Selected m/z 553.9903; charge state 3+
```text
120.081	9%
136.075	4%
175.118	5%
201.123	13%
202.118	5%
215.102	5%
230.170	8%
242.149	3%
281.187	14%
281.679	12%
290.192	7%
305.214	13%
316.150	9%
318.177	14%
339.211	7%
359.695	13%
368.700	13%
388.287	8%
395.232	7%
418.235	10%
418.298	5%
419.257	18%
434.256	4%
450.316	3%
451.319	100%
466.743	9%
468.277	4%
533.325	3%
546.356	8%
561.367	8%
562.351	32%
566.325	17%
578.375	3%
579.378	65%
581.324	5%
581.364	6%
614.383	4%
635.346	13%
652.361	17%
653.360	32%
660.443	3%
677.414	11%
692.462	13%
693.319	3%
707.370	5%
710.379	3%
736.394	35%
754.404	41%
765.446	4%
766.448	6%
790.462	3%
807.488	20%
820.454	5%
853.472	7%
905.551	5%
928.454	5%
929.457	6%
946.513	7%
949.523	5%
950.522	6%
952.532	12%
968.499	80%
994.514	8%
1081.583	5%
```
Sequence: [TMTpro]-NFSTVDIQK[TMTpro] - 99%
Modified residues: a TMTpro tag on the N-terminus and a TMTpro tag on K9
Backbone bonds with an ion: 8 of 8
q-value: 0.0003
Taxon: Homo sapiens
Peak labels: y1 at 451.319 | y2 at 579.378 | y2^2 at 290.192 | y3 at 692.462 | y4 at 807.488 | b1 at 419.257 | b2 at 566.325 | b3 at 653.360 | b4 at 754.404 | b5 at 853.472 | b6 at 968.499 | b7 at 1081.583 | y2-18 at 561.367 | y2-17 at 562.351 | y2-17^2 at 281.679 | y4-17 at 790.462 | b3-18 at 635.346 | b4-18 at 736.394 | TV internal at 201.123 | VD internal at 215.102 | IQ internal at 242.149 | TVD internal at 316.150 | imm(F) at 120.081 | cleaved tag at 305.214

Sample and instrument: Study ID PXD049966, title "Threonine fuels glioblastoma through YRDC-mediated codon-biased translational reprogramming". The sample was obtained from Homo sapiens. Conditions of this sample: strain: GSC456; material: glioblastoma stem cells; health: glioblastoma; fraction: 04. Protease used: trypsin. Which instrument and fragmentation? Orbitrap Fusion Lumos and HCD.